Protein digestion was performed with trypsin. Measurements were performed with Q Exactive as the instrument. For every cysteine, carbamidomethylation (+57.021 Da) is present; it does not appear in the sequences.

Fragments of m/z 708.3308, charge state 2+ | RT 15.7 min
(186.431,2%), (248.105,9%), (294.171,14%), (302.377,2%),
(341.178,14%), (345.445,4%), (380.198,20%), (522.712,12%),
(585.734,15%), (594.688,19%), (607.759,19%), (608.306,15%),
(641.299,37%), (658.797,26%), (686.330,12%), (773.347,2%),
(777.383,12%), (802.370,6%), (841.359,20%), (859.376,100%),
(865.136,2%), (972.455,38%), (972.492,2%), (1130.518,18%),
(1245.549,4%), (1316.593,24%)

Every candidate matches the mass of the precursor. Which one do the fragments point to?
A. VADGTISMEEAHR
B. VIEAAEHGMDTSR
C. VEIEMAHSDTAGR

Answer: A

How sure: 99%
Ions assigned: 641.299 -> y5, 658.797 -> y12^2, 841.359 -> y7-H2O, 859.376 -> y7, 972.455 -> y8, 1130.518 -> y10, 1245.549 -> y11, 1316.593 -> y12